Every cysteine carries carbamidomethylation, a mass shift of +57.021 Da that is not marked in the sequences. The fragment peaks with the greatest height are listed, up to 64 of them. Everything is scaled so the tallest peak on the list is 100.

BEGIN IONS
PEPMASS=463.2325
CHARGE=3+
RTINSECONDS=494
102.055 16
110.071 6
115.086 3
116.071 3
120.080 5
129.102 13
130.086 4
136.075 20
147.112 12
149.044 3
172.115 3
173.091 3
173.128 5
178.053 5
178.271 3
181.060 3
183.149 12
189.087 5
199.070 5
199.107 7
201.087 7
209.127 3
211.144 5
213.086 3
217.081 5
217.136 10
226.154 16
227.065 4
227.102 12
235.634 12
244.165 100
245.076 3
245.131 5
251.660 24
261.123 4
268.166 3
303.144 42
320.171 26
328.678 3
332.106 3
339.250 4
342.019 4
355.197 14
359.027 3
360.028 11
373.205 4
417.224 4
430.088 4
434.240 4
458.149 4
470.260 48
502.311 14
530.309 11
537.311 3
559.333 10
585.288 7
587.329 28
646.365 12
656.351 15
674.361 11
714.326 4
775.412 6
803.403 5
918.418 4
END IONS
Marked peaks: {"y_1": 147.112, "y_2": 244.165, "y_3": 373.205, "y_4": 470.260, "y_4++": 235.634, "y_5": 585.288, "y_6": 714.326, "b_2": 320.171, "b_3": 417.224, "b_4": 530.309, "b_5": 587.329, "b_6": 674.361, "b_7": 803.403, "y_1-H2O": 129.102, "y_1-NH3": 130.086, "y_2-H2O": 226.154, "y_3-H2O": 355.197, "b_2-NH3": 303.144, "b_6-H2O": 656.351, "b_6-H2O++": 328.678, "a_4": 502.311, "a_5": 559.333, "a_6": 646.365, "a_7": 775.412, "PL-CO internal": 183.149, "SE-CO internal": 189.087, "SE-H2O internal": 199.070, "PE-CO internal": 199.107, "PL internal": 211.144, "DP internal": 213.086, "SE internal": 217.081, "ED-H2O internal": 227.065, "PE internal": 227.102, "ED internal": 245.076, "PLG internal": 268.166, "SED internal": 332.106, "imm. E": 102.055, "imm. Y": 136.075}
Rank 1: YRPLGSEDPEPK
Match confidence: secure, 99%
Elemental formula: C61H94N16O21
Monoisotopic mass: 1386.6779 Da
Error: -1.6 ppm
Source protein: Receptor-type tyrosine-protein phosphatase S (PTPRS, Q13332)
Species: Homo sapiens
Measured neutral mass: 1386.676 Da
Residues the ladder does not order: Y1-R2

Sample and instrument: Sample: Homo sapiens. The study asks how leader and follower cell subpopulations, isolated from a collectively invading cancer cell population by image-guided selection (SaGA), communicate during cooperative invasion. Conditioned media from the two subpopulations were compared by label-free proteomics to define differences in their secreted proteins. Conditions of this sample: material: conditioned medium; strain: leader subpopulation. Proteolytic enzyme: trypsin. Spectra were acquired by HCD fragmentation; the instrument was Thermo Orbitrap Fusion Lumos Tribrid.